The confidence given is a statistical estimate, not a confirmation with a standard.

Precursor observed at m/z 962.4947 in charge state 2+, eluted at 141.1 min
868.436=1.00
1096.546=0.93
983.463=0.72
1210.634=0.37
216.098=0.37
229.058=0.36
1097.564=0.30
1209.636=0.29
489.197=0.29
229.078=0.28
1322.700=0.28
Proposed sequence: NTSADILLLDGVTC(+57.02)LYR
ID confidence: 0.90
PTMs: carbamidomethylation on C14
Calculated mass: 1922.9772 Da
Mass error: -1.2 ppm
Matched intensity: 82%
Bonds covered: 7 of 16
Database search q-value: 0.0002
Protein match: Probable coatomer subunit zeta (copz-1, O17901)
Neutral mass: 1922.975 Da
Interpreted peaks: 216.098 b2, 489.197 b5, 868.436 y7, 983.463 y8, 1096.546 y9, 1209.636 y10, 1210.634 y10 isotope, 1322.700 y11

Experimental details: Biological source: Caenorhabditis elegans. Sample conditions: material: whole animals, neuronal proteins labelled by TurboID; genotype: pkc-1(nj3) loss of function; pan-neuronal TurboID; time: young adult; extract: streptavidin-enriched proteins, total peptides. The sample was digested using trypsin. Spectra were acquired by HCD fragmentation; the instrument was Q Exactive HF.